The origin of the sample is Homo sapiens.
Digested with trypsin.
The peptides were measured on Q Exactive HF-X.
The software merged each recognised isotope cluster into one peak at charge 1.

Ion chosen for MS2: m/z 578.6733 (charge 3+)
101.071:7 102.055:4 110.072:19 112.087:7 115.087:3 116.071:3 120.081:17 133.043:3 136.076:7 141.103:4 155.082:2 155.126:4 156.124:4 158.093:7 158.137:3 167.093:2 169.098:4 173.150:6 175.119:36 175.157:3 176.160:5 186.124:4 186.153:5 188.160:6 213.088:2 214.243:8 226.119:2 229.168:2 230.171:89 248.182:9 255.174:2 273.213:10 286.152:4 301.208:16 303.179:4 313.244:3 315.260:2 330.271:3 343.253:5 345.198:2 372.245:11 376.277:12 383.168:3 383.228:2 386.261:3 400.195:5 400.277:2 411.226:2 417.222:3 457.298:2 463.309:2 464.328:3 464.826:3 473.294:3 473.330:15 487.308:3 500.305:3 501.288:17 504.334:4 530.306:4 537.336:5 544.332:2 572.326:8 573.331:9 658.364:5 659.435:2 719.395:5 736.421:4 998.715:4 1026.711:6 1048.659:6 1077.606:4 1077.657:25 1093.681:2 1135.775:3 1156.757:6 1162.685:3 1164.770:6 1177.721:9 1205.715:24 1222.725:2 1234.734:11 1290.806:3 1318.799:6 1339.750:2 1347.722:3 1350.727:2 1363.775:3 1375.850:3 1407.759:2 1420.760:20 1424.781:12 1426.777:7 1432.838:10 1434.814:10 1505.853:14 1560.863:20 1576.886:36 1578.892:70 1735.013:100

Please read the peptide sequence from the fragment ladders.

A neutral mass of 1732.998 Da follows from the precursor at m/z 578.6733 with charge 3+.

Reading from the C-terminal end, the y series starts at water plus a proton (19.018):
y1 175.119: +156.101 = R
y2 303.179: +128.060 = Q
y3 417.222: +114.043 = N
y4 530.306: +113.084 = L/I
y5 658.364: +128.058 = Q
y7 1162.685: +504.321 = a gap that fits F + K(+229.16) (order open)
From the last y ion up to MH+: 571.32 = a gap, left open

b series, reading in from the N-terminus, initial value a proton (1.007):
b1 301.208: +300.201 = A with the terminal +229.16
b2 372.245: +71.037 = A
b3 501.288: +129.043 = E
b4 572.326: +71.038 = A
b5 719.395: +147.069 = F

b 719.395 plus y 658.364 differs from the neutral mass plus two protons by 357.25 = K(+229.16)

Matched peptide: [TMT6plex]-AAEAFK[TMT6plex]QLNQR. Calculated mass: 1732.999 Da. The steps do not tell L from I, so the letters chosen there are not shown by the ladders.

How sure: firm, 99%
Matched peaks:
101.071 immonium Q
102.055 immonium E
112.087 immonium R-17
120.081 immonium F
158.093 y1-17
175.119 y1
230.171 intact tag
273.213 a1
286.152 y2-17
301.208 b1
303.179 y2
372.245 b2
400.195 y3-17
417.222 y3
473.294 a3
501.288 b3
530.306 y4
544.332 a4
572.326 b4
573.331 y7-17^2
658.364 y5
719.395 b5
1162.685 y7